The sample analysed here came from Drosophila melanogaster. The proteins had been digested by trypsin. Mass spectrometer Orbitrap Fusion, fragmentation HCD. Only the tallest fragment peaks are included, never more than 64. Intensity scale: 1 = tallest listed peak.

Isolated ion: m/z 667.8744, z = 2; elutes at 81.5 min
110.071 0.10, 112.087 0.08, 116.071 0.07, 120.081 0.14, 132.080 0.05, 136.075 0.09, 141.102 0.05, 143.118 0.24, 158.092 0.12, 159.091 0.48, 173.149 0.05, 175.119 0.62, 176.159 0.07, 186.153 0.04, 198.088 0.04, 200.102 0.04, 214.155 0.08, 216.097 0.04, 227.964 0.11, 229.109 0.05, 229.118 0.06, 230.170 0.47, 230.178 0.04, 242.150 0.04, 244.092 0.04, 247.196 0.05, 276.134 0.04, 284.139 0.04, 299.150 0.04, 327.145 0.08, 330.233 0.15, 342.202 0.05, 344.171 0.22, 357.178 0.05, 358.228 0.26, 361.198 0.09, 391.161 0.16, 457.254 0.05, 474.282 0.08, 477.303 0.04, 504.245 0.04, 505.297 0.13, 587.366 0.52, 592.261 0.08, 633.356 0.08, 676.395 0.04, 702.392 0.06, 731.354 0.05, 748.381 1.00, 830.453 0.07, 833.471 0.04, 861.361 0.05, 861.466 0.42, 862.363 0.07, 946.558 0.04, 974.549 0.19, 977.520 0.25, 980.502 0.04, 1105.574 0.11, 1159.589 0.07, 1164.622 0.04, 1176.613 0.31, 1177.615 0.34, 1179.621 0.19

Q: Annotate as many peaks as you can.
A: 175.12 -> y1 | 361.20 -> y2 | 474.28 -> y3 | 587.37 -> y4 | 702.39 -> y5 | 830.45 -> y6 | 977.52 -> y7 | 358.23 -> b1 | 505.30 -> b2 | 633.36 -> b3 | 748.38 -> b4 | 861.47 -> b5 | 974.55 -> b6 | 158.09 -> y1-NH3 | 344.17 -> y2-NH3 | 457.25 -> y3-NH3 | 731.35 -> b4-NH3 | 330.23 -> a1 | 477.30 -> a2 | 833.47 -> a5 | 946.56 -> a6 | 216.10 -> QD-CO internal | 229.12 -> DL internal | 244.09 -> QD internal | 276.13 -> FQ internal | 342.20 -> DLL internal | 357.18 -> QDL internal | 391.16 -> FQD internal | 504.25 -> FQDL internal | 112.09 -> immonium R-NH3 | 120.08 -> immonium F | 159.09 -> immonium W | 230.17 -> cleaved tag

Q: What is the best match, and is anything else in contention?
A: (tmt)-QFQDLLWR
Match confidence: near certain
Competing matches: none close